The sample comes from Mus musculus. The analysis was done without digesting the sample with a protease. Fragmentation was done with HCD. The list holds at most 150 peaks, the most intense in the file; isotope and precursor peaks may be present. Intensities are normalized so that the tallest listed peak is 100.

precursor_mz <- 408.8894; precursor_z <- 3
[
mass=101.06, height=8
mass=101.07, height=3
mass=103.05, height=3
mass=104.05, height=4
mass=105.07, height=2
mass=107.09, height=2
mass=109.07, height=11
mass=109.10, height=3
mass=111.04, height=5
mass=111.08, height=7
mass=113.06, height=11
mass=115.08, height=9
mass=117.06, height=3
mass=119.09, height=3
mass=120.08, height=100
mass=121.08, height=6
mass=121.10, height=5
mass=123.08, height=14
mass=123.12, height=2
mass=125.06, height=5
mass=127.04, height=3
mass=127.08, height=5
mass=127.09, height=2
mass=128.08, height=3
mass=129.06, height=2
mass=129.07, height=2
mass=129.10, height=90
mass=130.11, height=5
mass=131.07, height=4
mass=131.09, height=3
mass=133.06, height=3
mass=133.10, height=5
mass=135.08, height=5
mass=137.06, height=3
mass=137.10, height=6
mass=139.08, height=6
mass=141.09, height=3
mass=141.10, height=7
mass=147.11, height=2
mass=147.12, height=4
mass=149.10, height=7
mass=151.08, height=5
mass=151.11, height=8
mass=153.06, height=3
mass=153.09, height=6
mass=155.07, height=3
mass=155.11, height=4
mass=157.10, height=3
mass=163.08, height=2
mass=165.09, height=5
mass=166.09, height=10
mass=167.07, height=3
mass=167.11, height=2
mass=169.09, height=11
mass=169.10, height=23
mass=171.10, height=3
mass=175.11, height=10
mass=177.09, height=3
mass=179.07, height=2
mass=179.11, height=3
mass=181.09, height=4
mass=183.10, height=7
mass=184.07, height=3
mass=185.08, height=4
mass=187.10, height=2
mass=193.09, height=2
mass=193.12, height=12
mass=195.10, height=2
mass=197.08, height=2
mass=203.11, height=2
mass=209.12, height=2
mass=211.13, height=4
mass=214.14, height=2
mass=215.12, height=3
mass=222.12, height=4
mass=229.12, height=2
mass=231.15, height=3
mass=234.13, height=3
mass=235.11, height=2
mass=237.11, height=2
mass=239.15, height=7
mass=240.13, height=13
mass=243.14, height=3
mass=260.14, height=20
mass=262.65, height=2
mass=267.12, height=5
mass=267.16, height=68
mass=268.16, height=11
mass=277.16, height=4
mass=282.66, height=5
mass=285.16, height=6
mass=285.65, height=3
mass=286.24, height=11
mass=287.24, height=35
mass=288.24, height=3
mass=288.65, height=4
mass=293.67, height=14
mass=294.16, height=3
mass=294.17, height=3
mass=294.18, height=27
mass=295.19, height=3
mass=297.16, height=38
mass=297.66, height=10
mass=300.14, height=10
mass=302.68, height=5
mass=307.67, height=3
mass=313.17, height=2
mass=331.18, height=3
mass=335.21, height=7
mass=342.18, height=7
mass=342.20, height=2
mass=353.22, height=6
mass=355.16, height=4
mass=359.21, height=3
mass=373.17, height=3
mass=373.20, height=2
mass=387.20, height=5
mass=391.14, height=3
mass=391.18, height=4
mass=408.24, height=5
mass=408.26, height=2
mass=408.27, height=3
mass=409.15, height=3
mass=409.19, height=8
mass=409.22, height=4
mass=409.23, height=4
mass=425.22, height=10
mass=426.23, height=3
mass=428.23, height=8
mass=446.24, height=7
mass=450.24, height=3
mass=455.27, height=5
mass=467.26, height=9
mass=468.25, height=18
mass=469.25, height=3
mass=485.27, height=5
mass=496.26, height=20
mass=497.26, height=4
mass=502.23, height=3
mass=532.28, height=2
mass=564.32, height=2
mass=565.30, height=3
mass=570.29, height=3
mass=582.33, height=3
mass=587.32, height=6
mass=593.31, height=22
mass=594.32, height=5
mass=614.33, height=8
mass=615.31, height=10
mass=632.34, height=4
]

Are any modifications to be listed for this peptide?
No modifications to list.

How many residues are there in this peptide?
It contains 10 residues.

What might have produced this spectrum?
QKLDFPAMKF [confident]

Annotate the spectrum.
101.07: a1, 104.05: imm(M), 120.08: imm(F), 121.08: imm(F) isotope, 166.09: y1, 234.13: b4-H2O++, 239.15: b2-H2O, 240.13: b2-NH3, 243.14: b4++, 277.16: y2-NH3, 288.65: y5-NH3++, 294.18: y2, 295.19: y2 isotope, 297.16: y5++, 297.66: y5++ isotope, 300.14: internal-PAM, 307.67: b5-H2O++, 331.18: internal-AMK, 353.22: b3-NH3, 425.22: y3, 426.23: y3 isotope, 428.23: internal-PAMK, 467.26: b4-H2O, 468.25: b4-NH3, 469.25: b4-NH3 isotope, 485.27: b4, 496.26: y4, 497.26: y4 isotope, 593.31: y5, 594.32: y5 isotope, 614.33: b5-H2O, 615.31: b5-NH3, 632.34: b5

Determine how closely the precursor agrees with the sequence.
The theoretical value, m/z 408.8864, yields a relative error of +7.4 ppm.

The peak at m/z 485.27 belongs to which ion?
That's b4 at m/z 485.27, in other words the first 4 residues (QKLD), charge 1+.

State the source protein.
Lactoylglutathione lyase (Glo1, Q9CPU0), residues 59 to 68.